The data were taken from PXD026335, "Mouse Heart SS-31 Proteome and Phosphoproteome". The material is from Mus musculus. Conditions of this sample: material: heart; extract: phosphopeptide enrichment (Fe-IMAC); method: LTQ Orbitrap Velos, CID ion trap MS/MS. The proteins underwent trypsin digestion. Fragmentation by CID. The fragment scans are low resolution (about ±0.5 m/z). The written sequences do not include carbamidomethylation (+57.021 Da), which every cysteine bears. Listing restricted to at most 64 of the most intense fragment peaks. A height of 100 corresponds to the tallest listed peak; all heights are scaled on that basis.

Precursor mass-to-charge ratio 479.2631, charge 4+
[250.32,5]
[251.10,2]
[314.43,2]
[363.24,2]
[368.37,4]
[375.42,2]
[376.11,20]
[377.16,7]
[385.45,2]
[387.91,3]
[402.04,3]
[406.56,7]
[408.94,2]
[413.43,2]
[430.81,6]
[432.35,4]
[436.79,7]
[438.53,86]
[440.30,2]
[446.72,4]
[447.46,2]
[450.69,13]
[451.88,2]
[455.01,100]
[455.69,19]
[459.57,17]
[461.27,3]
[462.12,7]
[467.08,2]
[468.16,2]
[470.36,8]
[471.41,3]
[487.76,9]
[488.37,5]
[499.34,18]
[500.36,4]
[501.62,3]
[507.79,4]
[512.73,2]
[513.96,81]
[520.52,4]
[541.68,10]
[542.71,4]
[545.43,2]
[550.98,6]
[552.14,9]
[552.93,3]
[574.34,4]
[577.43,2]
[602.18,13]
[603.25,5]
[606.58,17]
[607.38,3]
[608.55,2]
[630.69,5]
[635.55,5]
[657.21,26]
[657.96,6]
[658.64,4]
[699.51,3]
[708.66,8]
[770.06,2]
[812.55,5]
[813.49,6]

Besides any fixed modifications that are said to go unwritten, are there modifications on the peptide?
Yes. The peptide carries the following: phosphorylation on T3.

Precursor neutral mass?
Multiplying (m/z − 1.00728) by 4 gives a neutral mass of 1913.023 Da.

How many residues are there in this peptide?
16 residues long.

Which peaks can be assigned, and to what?
- y4, 499.34
- y8^2, 487.76
- y9^2 +K, 552.14
- y11^2 +PL, 657.21
- y13^2 +PE, 770.06
- y13^3, 513.96
- y15^3 +PT(+79.97), 606.58
- b3 +PPT(+79.97), 376.11
- b5 +PE, 602.18
- y11^3 or y7^2, 438.53
- precursor-H3PO4^4, 455.01
- b3 M+1, 377.16
- y4 M+1, 500.36
- b5 M+1, 603.25

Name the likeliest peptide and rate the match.
PPT(+79.97)PEPLKVTFKPQVR
Estimated probability: 0.99
Alternative assignments: n/a

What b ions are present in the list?
b3 and b5.